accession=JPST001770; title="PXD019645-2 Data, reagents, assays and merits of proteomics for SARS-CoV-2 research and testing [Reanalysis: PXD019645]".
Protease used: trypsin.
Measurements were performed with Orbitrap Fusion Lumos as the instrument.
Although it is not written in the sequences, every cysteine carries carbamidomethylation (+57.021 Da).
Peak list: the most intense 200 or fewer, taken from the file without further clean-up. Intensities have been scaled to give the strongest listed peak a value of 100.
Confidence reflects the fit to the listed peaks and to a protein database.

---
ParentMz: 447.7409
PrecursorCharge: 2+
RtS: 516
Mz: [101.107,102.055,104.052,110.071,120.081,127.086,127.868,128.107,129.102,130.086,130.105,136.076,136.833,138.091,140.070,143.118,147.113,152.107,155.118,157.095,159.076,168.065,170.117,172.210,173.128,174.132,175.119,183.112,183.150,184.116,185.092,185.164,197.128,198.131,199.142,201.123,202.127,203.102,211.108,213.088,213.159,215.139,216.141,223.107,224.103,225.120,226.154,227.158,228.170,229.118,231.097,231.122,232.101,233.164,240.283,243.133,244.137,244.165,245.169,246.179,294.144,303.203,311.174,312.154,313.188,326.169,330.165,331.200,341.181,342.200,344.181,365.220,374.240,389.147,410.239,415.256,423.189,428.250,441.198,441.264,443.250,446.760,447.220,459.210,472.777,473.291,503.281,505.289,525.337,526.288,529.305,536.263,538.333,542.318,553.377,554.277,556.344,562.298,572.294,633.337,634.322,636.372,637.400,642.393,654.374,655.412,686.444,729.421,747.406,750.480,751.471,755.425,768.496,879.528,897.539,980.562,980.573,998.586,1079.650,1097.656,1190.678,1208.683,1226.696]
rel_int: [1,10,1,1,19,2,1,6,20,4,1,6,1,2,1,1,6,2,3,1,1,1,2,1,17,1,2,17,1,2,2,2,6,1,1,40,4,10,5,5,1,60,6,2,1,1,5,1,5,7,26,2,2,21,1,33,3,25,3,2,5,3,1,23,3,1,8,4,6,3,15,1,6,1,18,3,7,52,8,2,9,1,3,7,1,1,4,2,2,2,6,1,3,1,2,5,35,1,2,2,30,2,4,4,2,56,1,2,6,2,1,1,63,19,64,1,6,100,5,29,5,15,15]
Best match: FIMEAGVK
Reliability: 0.90
Chemical formula: C41H67N9O11S | Monoisotopic mass: 893.4681 Da | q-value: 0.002 | Order taken from the database: none
Peak identities: 101.107 is immonium K, 102.055 is immonium E, 104.052 is immonium M, 120.081 is immonium F, 129.102 is y1-H2O, 130.086 is y1-NH3, 130.105 is y1-H2O iso1, 147.113 is y1, 228.170 is y2-H2O, 233.164 is a2, 246.179 is y2, 303.203 is y3, 374.240 is y4, 503.281 is y5, 634.322 is y6, 747.406 is y7